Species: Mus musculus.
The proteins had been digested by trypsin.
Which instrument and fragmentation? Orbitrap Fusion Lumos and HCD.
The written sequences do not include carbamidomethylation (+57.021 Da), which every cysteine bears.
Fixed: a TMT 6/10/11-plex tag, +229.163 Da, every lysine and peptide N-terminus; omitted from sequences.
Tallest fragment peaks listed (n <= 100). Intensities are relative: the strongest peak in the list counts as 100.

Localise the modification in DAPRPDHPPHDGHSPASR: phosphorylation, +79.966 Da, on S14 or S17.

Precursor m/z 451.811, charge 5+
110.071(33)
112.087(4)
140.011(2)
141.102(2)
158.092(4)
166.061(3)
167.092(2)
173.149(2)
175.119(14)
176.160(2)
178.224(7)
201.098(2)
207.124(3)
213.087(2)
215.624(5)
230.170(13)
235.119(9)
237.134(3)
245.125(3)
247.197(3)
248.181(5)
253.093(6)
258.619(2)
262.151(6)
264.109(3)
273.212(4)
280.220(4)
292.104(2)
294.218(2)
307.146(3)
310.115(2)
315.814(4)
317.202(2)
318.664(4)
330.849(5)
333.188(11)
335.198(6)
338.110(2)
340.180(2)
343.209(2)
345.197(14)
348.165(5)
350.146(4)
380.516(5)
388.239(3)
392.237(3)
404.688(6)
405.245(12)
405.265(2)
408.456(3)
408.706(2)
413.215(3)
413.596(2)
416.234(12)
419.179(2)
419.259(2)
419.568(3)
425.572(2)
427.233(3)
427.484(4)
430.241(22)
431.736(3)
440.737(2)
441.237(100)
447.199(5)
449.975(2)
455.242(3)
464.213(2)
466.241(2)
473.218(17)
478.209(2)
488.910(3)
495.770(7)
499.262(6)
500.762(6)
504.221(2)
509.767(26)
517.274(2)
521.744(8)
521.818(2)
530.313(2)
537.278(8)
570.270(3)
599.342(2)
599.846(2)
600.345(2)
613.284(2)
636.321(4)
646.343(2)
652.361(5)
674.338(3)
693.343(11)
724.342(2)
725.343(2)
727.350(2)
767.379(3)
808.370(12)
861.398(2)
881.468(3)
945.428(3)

What is seen for y2 at 262.151, y3 at 333.188 and y4 at 430.241 fits S14 and does not fit S17. The modification is assigned to S14: DAPRPDHPPHDGHS[Phospho]PASR.

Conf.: almost certain, 99%
Ions assigned:
110.071  Imm-H
112.087  Imm-R-NH3
158.092  y1-NH3
175.119  y1
207.124  int. HP-CO
213.087  int. PD
215.624  y4^2
230.170  tag ion
235.119  int. HP
245.125  y2-NH3
253.093  int. DH
262.151  y2
310.115  int. HDG
317.202  a1
318.664  y6-H3PO4^2
333.188  y3
335.198  b4^2
340.180  b7^3
345.197  b1
350.146  int. PDH
388.239  a2
404.688  y8-H3PO4^2
413.215  y4-NH3
416.234  b2
430.241  y4
441.237  b6^2
447.199  int. PDHP
466.241  int. PRPD
473.218  y9-H3PO4^2
488.910  b11^3
499.262  y5-H3PO4
500.762  b7-H2O^2
504.221  int. PPHDG
509.767  b7^2
521.744  y10-H3PO4^2
570.270  y11-H3PO4^2
636.321  y6-H3PO4
652.361  b4-NH3
693.343  y7-H3PO4
808.370  y8-H3PO4
881.468  b6
945.428  y9-H3PO4